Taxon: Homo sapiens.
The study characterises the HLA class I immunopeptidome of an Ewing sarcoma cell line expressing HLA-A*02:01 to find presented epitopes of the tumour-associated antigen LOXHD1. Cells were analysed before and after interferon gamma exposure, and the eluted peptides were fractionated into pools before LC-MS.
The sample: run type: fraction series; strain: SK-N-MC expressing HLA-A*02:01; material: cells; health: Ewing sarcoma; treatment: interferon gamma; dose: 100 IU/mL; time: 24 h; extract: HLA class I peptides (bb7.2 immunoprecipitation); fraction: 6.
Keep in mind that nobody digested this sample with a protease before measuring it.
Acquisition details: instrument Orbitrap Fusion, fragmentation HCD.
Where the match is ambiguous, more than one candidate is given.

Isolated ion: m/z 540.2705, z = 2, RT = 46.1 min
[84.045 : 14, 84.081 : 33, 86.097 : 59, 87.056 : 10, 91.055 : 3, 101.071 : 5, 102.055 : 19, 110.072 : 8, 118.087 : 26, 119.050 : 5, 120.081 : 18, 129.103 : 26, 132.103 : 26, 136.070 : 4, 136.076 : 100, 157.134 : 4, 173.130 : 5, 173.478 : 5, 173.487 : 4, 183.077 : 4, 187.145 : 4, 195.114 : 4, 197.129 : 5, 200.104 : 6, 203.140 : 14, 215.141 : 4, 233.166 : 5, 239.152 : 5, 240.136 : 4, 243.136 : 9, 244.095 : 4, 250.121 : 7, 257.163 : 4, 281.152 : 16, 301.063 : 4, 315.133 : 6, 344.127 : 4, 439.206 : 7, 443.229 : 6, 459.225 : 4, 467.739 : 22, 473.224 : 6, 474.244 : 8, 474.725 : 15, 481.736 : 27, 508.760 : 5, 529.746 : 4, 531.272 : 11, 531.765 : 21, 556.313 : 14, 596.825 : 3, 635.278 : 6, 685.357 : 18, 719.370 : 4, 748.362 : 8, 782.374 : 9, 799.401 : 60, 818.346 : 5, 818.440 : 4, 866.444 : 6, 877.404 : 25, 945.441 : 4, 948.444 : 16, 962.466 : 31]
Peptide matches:
1. KQGELENYV	99%
Mods: none
Molecular formula: C47H74N12O17
Bonds covered: 6 of 8
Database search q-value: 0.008
Observed mass: 1078.526 Da
Marked peaks: y1 (118.087), y2 (281.152), b2 (257.163), b4 (443.229), b5 (556.313), b6 (685.357), b7 (799.401), b8 (962.466), b8^2+ (481.736), y6-H2O (748.362), b2-H2O (239.152), b2-NH3 (240.136), b7-NH3 (782.374), b8-NH3 (945.441), b8-NH3^2+ (473.224), precursor-H2O^2+ (531.272), precursor-NH3^2+ (531.765), int(EL-CO) (215.141), int(EL) (243.136), int(EN) (244.095), int(QGE) (315.133), E-H2O immonium (84.045), K-NH3 immonium (84.081), L/I immonium (86.097), N immonium (87.056), Q immonium (101.071), E immonium (102.055), Y immonium (136.076)